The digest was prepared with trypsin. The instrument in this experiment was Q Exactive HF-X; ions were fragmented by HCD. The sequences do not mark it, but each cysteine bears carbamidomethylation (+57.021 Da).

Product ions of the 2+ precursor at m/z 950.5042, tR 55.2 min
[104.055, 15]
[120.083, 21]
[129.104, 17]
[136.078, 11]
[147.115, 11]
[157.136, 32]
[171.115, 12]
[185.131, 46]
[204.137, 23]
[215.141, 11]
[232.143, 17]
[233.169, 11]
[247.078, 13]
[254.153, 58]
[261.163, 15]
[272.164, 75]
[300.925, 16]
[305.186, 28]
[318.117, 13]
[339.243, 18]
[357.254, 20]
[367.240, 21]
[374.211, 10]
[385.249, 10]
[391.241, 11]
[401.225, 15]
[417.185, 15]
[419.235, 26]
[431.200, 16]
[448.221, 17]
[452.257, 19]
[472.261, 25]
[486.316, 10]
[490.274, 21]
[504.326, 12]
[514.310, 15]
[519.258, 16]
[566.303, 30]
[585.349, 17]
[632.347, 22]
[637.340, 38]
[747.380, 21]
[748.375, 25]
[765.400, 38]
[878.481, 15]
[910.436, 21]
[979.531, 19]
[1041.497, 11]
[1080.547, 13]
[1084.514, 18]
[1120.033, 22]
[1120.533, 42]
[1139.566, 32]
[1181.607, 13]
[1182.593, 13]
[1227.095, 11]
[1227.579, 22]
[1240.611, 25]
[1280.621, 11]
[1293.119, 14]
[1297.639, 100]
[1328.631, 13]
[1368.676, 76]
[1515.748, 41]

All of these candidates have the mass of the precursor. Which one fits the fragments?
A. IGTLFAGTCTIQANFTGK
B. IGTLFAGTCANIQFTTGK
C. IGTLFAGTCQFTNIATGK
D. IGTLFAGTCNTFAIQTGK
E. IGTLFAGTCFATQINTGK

A, i.e. IGTLFAGTCTIQANFTGK.

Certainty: probable, 90%
What each peak is: 1297.639 y12, 1368.676 y13, 272.164 b3, 254.153 b3-18, 1515.748 y14, 637.340 y6, 765.400 y7, 1139.566 y10, 566.303 y5, 305.186 y3, 419.235 internal GTLF, 748.375 y7-17, 1240.611 y11, 204.137 y2, 490.274 y9^2+, 367.240 b4-18, 120.083 imm F, 357.254 a4, 452.257 y4, 979.531 y9, 585.349 b6-18, 129.104 y1-18, 261.163 internal LF, 878.481 y8, 514.310 b5-18, 171.115 b2, 233.169 internal LF-28, 215.141 internal TL, 147.115 y1, 1280.621 y12-17, 385.249 b4